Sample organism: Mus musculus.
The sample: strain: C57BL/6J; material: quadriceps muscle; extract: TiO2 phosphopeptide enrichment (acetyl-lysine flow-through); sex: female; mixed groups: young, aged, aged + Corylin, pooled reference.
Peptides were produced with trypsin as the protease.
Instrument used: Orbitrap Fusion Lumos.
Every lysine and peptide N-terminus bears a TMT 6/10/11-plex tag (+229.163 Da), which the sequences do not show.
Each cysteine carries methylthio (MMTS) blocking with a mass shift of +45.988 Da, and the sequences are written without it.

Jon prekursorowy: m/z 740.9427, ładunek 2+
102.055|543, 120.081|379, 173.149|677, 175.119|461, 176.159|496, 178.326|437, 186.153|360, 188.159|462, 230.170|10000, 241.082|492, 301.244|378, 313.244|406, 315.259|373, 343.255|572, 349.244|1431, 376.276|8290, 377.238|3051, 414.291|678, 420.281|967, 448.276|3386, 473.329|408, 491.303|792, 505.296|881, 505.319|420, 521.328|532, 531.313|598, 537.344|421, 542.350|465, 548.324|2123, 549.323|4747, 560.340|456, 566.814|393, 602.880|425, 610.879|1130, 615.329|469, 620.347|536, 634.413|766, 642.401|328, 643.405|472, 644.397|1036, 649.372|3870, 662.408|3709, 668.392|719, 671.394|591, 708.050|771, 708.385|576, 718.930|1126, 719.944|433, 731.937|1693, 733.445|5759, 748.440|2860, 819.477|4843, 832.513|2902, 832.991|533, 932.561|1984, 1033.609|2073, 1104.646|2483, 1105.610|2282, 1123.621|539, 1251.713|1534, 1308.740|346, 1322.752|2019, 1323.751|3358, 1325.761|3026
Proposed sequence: FATIAVTGDK, confident
Modified residues: only the fixed ones
Molecular formula: C62[13C]8H115N13[15N]2O19
Monoisotopic mass: 1479.8703 Da
Mass error: +0.4 ppm
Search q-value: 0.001
Neutral mass: 1479.871 Da
Identified fragments:
- 376.276: y1
- 491.303: y2
- 548.324: y3
- 649.372: y4
- 748.440: y5
- 819.477: y6
- 932.561: y7
- 1033.609: y8
- 1104.646: y9
- 377.238: b1
- 448.276: b2
- 549.323: b3
- 662.408: b4
- 733.445: b5
- 832.513: b6
- 1105.610: b9
- 531.313: b3-H2O
- 644.397: b4-H2O
- 349.244: a1
- 420.281: a2
- 521.328: a3
- 634.413: a4
- 731.937: parent-H2O(2+)
- 120.081: imm F
- 230.170: tag ion